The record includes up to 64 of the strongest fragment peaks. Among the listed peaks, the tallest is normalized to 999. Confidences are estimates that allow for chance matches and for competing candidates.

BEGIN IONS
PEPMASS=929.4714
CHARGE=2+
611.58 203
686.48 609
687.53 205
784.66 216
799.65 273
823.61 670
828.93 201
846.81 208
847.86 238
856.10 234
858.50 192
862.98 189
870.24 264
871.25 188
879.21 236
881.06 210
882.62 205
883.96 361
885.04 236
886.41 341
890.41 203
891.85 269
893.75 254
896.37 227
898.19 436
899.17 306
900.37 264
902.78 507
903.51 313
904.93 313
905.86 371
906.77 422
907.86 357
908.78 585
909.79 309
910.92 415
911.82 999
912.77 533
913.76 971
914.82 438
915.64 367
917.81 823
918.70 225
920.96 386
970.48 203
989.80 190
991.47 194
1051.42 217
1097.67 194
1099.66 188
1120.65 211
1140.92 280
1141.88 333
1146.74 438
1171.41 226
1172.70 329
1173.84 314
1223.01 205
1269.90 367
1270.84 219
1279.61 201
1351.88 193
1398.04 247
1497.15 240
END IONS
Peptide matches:
#1 TPYVQEQVNIGSGPPGSK: 99%
Molecular formula: C81H128N22O28
Theoretical neutral mass: 1856.9268 Da
Error: +0.8 ppm
Intensity explained: 23%
Neutral mass: 1856.928 Da
Order taken from the database: P2-Y3, Q7-V8, G11-K18
Matched peaks: {"686.48": "y8", "687.53": "y8 isotope", "799.65": "y9", "879.21": "y17++", "913.76": "y10", "914.82": "y10 isotope", "920.96": "p-H2O++", "1140.92": "y12", "1172.70": "b10", "1269.90": "y13", "1270.84": "y13 isotope", "1398.04": "y14", "1497.15": "y15"}

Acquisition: Taxon: Selaginella moellendorffii. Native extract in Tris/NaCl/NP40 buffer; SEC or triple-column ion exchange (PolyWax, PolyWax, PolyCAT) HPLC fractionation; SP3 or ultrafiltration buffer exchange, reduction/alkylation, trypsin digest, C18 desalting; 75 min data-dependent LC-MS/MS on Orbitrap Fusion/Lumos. Conditions of this sample: run type: fraction series; material: green tissue; extract: native protein extract, size exclusion chromatography; fraction: SEC fraction 23. The peptides result from digestion with trypsin. For these measurements the instrument was Orbitrap Fusion Lumos. MS2 resolution: low (0.5 m/z tolerance).